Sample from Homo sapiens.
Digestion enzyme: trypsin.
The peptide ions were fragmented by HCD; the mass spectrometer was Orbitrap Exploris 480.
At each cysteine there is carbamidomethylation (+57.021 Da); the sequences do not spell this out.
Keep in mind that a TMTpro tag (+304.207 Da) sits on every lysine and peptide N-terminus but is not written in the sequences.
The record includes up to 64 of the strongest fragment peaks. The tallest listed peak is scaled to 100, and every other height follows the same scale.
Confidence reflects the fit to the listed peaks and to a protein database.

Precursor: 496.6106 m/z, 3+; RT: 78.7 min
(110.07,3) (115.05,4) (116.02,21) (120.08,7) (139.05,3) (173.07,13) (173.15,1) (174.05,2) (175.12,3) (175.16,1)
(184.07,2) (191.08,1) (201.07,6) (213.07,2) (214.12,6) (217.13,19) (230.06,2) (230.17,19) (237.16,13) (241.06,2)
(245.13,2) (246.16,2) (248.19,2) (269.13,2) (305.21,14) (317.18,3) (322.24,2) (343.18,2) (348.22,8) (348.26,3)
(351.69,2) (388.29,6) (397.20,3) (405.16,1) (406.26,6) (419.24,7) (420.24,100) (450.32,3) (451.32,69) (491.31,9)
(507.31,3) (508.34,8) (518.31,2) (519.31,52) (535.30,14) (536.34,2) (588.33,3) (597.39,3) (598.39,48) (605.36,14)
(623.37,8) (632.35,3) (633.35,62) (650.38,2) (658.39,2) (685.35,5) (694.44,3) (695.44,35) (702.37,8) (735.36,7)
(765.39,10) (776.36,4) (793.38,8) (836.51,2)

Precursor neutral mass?
Subtract 1.00728 from the m/z and multiply the result by 3: 1486.810 Da.

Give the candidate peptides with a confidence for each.
DVNCPFK [almost certain, 99%]

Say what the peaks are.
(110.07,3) [?] (115.05,4) [?] (116.02,21) [?] (120.08,7) [imm F] (139.05,3) [?] (173.07,13) [?] (173.15,1) [?] (174.05,2) [?] (175.12,3) [?] (175.16,1) [?]
(184.07,2) [?] (191.08,1) [?] (201.07,6) [?] (213.07,2) [?] (214.12,6) [internal-VN] (217.13,19) [internal-PF-28] (230.06,2) [?] (230.17,19) [?] (237.16,13) [?] (241.06,2) [?]
(245.13,2) [internal-PF] (246.16,2) [?] (248.19,2) [?] (269.13,2) [?] (305.21,14) [whole tag] (317.18,3) [?] (322.24,2) [?] (343.18,2) [?] (348.22,8) [y3^2+] (348.26,3) [?]
(351.69,2) [?] (388.29,6) [?] (397.20,3) [?] (405.16,1) [internal-CPF] (406.26,6) [?] (419.24,7) [?] (420.24,100) [b1] (450.32,3) [?] (451.32,69) [y1] (491.31,9) [a2]
(507.31,3) [?] (508.34,8) [?] (518.31,2) [?] (519.31,52) [b2] (535.30,14) [?] (536.34,2) [?] (588.33,3) [?] (597.39,3) [?] (598.39,48) [y2] (605.36,14) [a3]
(623.37,8) [?] (632.35,3) [?] (633.35,62) [b3] (650.38,2) [?] (658.39,2) [?] (685.35,5) [?] (694.44,3) [?] (695.44,35) [y3] (702.37,8) [?] (735.36,7) [?]
(765.39,10) [a4] (776.36,4) [b4-17] (793.38,8) [b4] (836.51,2) [?]

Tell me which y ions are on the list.
y1, y2 and y3.

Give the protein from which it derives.
RNA transcription, translation and transport factor protein (RTRAF, Q9Y224), residues 66 to 72.

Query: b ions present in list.
b1, b2, b3 and b4.